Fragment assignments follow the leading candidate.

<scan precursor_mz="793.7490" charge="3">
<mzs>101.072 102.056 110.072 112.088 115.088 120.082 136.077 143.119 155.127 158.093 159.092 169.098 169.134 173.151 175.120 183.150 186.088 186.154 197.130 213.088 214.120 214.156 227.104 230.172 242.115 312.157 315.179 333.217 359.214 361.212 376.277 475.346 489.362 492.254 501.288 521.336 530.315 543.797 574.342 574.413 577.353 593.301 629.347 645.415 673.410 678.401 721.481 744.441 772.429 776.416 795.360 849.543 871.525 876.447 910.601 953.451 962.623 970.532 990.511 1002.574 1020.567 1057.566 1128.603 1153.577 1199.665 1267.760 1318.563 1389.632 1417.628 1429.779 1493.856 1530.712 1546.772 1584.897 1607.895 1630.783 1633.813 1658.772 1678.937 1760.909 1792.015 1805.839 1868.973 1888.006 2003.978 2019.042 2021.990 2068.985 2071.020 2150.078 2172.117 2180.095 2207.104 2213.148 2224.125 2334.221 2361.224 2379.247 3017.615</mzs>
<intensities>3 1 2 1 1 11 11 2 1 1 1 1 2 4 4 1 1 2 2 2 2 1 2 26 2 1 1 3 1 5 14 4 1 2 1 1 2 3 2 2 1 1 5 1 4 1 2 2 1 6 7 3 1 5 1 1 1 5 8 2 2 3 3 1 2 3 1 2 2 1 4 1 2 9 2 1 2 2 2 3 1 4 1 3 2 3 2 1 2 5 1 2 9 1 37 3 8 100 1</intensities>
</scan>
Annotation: {"y(1)": 175.120, "y(7)": 744.441, "b(1)": 359.214, "b(3)": 501.288, "b(4)": 629.347, "b(5)": 776.416, "b(7)": 990.511, "b(8)": 1153.577, "y(1)-NH3": 158.093, "precursor": 2379.247, "Q immonium": 101.072, "E immonium": 102.056, "R-NH3 immonium": 112.088, "F immonium": 120.082, "Y immonium": 136.077, "tag ion": 230.172}
Top candidate: (tmt)-EAAQFVDYVASPQGQAILSR
Estimated probability: 0.90
Monoisotopic mass: 2378.2433 Da
Error: -7.6 ppm
Bond coverage: 8 of 19
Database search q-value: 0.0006
Neutral mass: 2378.225 Da
Order taken from the database: V6-D7, V9-Q13, G14-S19

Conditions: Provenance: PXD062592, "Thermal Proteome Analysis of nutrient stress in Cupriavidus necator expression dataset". Material from Cupriavidus necator H16 was analysed. The study examines how Cupriavidus necator H16 responds to nitrogen limitation, which induces PHA bioplastic production. Cells were grown 48 h in minimal gluconate medium with full or limited ammonium. They were compared by expression proteomics and by TMT-labelled thermal proteome profiling of intact cells across a heat gradient. Conditions of this sample: strain: H16; material: cells. enzyme=trypsin. Instrument | Q Exactive. These are deconvoluted peaks, so an ion of higher charge, the precursor included, can appear at its 1+ m/z.